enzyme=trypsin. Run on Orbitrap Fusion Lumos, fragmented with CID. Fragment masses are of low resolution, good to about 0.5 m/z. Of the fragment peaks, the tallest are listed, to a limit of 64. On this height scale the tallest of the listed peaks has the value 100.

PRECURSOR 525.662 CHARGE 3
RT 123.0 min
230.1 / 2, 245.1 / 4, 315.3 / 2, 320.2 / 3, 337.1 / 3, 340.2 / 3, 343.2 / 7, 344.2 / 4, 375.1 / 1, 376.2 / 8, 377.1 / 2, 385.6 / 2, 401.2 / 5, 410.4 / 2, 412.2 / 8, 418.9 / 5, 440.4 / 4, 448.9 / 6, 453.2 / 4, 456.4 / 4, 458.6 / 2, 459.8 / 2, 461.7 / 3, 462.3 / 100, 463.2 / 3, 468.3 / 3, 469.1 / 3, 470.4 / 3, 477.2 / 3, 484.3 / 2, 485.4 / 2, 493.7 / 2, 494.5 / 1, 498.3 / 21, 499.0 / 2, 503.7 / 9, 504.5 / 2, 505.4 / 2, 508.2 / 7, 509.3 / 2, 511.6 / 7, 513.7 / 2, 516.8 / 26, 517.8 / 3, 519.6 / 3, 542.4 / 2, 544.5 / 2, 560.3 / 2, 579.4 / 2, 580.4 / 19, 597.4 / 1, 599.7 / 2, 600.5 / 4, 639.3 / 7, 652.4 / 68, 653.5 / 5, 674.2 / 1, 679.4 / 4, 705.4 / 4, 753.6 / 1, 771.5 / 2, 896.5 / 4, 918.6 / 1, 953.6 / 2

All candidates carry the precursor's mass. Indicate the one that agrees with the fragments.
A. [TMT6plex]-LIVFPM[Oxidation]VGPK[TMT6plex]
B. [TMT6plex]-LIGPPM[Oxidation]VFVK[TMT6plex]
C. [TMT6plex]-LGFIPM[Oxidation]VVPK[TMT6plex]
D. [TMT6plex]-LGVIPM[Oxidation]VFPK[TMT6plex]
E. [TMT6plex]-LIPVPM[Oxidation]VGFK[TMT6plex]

Answer: E

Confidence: 99%
Explained peaks: 315.3: a1; 340.2: y4^2+; 343.2: b1; 376.2: y1; 377.1: y1 isotope; 448.9: b6^2+; 456.4: b2; 462.3: y6^2+; 498.3: b7^2+; 560.3: y8^2+; 580.4: y3; 600.5: b9^2+; 652.4: b4; 653.5: b4 isotope; 679.4: y4; 896.5: b6